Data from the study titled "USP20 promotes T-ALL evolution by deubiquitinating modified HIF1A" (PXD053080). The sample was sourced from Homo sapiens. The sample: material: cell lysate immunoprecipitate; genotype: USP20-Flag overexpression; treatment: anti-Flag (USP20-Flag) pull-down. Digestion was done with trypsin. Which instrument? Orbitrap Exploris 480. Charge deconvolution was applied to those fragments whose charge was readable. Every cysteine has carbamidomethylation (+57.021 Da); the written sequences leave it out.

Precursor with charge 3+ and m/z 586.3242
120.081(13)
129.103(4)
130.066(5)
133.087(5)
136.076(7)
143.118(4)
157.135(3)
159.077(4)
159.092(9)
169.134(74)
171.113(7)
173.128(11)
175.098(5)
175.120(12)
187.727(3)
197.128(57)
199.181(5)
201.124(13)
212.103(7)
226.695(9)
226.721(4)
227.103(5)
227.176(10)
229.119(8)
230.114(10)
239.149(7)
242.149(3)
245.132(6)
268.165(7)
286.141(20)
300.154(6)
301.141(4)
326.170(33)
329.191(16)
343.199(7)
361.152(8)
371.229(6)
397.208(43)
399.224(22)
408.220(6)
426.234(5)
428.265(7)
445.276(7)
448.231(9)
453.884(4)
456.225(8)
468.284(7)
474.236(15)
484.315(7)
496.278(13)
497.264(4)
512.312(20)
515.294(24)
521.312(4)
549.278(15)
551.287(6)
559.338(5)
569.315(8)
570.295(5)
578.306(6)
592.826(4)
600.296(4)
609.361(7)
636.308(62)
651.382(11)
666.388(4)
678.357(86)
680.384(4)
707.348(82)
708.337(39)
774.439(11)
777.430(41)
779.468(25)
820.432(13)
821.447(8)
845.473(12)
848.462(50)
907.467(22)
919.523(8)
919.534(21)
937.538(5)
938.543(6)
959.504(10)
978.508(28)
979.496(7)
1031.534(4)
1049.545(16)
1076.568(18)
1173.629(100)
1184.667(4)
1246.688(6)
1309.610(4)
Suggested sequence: IGDILPVAASIASTSWR - high
Precursor mass error: -0.7 ppm | Species: Homo sapiens | Peptide ends: one end was not made by the enzyme
Peak identities:
| m/z | ion |
|---|---|
| 175.120 | y1 |
| 448.231 | y3 |
| 549.278 | y4 |
| 636.308 | y5 |
| 707.348 | y6 |
| 820.432 | y7 |
| 907.467 | y8 |
| 978.508 | y9 |
| 1049.545 | y10 |
| 171.113 | b2 |
| 286.141 | b3 |
| 399.224 | b4 |
| 512.312 | b5 |
| 609.361 | b6 |
| 779.468 | b8 |
| 937.538 | b10 |
| 1031.534 | y10-H2O |
| 919.523 | b10-H2O |
| 143.118 | a2 |
| 371.229 | a4 |
| 484.315 | a5 |
| 212.103 | int AAS-H2O |
| 230.114 | int AAS |
| 242.149 | int VAA |
| 268.165 | int PVA |
| 343.199 | int AASI |
| 426.234 | int PVAAS |
| 159.092 | immonium W |
| 938.543 | b10 iso1 |